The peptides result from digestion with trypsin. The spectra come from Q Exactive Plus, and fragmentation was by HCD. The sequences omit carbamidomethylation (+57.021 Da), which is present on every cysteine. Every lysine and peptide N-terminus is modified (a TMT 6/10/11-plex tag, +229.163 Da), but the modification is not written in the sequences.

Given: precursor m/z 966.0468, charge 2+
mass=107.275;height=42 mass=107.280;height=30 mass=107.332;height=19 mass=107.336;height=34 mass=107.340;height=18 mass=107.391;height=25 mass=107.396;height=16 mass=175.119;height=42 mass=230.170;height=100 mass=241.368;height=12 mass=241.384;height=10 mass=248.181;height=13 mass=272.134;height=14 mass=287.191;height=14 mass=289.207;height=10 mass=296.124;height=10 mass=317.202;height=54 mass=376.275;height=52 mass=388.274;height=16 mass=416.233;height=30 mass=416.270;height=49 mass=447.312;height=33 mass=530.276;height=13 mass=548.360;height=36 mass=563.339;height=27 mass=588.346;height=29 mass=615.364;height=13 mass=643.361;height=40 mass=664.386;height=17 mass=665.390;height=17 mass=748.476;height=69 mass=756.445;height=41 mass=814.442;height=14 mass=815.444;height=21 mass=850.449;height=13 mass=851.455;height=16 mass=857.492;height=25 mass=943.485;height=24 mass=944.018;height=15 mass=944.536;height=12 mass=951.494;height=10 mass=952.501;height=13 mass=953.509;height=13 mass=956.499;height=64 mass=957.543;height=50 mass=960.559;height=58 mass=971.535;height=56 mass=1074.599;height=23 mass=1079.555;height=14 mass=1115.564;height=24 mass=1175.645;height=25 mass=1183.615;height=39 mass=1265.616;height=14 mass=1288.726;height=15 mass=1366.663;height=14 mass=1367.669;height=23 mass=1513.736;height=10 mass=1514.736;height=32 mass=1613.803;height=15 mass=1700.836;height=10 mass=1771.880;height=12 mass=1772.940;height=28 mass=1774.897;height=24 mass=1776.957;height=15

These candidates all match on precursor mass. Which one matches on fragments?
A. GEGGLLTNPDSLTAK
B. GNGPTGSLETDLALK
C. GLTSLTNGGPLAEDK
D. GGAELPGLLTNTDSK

A, sequence GEGGLLTNPDSLTAK. Matched b and y ion counts: 16 for A, 2 for B, 3 for C and 2 for D.

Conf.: very strong, 99%
Fragment annotation:
y1	376.275
y2	447.312
y3	548.360
y5	748.476
y7	960.559
y8	1074.599
y9	1175.645
y10	1288.726
b1	287.191
b2	416.233
b4	530.276
b5	643.361
b6	756.445
b7	857.492
b8	971.535
b10	1183.615
y14-NH3²⁺	814.442
a5	615.364
cleaved tag	230.170
Apparently also in the isolation window: SVFTGETYPESIVNR (2+), giving y1 175.119, b2 416.270, b3 563.339, y5 588.346, b4 664.386, b6 850.449, b7 951.494